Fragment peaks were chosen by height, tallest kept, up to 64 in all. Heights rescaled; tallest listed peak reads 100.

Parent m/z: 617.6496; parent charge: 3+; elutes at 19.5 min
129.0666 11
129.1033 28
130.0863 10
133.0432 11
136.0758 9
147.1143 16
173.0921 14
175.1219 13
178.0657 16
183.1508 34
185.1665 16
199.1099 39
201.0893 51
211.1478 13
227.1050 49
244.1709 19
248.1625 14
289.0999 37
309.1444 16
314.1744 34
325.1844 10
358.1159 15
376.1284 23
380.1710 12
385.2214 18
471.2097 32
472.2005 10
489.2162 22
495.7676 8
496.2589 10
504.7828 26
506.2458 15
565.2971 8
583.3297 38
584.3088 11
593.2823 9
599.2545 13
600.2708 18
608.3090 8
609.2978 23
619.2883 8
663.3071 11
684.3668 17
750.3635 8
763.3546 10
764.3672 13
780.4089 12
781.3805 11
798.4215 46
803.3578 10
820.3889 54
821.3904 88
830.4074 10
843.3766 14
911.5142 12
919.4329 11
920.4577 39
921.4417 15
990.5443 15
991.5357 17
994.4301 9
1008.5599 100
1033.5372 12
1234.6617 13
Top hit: C[Carbamidomethyl]QSLQPEPINTPTHTK
Confidence in the match: 0.99
Modified residues: carbamidomethylation on C1
Matched intensity: 52%
Source protein: Proliferation marker protein Ki-67 (MKI67, P46013)
Residues: 1007-1022
Taxon: Homo sapiens
Residues the ladder does not order: C1-Q2, P6-E7, P12-T13
Ions assigned:
129.0666 11 ?
129.1033 28 y1-H2O
130.0863 10 y1-NH3
133.0432 11 a1
136.0758 9 ?
147.1143 16 y1
173.0921 14 ?
175.1219 13 ?
178.0657 16 ?
183.1508 34 int PI-CO
185.1665 16 ?
199.1099 39 int TP
201.0893 51 ?
211.1478 13 int PI
227.1050 49 int PE
244.1709 19 ?
248.1625 14 y2
289.0999 37 b2
309.1444 16 ?
314.1744 34 ?
325.1844 10 ?
358.1159 15 b3-H2O
376.1284 23 b3
380.1710 12 ?
385.2214 18 y3
471.2097 32 b4-H2O
472.2005 10 b4-NH3
489.2162 22 b4
495.7676 8 y9-H2O++
496.2589 10 ?
504.7828 26 y9++
506.2458 15 ?
565.2971 8 ?
583.3297 38 y5
584.3088 11 ?
593.2823 9 ?
599.2545 13 ?
600.2708 18 ?
608.3090 8 ?
609.2978 23 ?
619.2883 8 ?
663.3071 11 ?
684.3668 17 y6
750.3635 8 ?
763.3546 10 ?
764.3672 13 ?
780.4089 12 y7-H2O
781.3805 11 y7-NH3
798.4215 46 y7
803.3578 10 ?
820.3889 54 ?
821.3904 88 ?
830.4074 10 ?
843.3766 14 b7
911.5142 12 y8
919.4329 11 ?
920.4577 39 ?
921.4417 15 ?
990.5443 15 y9-H2O
991.5357 17 y9-NH3
994.4301 9 ?
1008.5599 100 y9
1033.5372 12 ?
1234.6617 13 y11

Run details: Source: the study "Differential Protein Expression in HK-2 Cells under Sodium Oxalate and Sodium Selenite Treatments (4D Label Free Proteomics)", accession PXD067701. This sample is of Homo sapiens origin. Sample conditions: strain: HK-2; material: cells. Digested with trypsin. The measurements used Q Exactive as the mass spectrometer and HCD for fragmentation.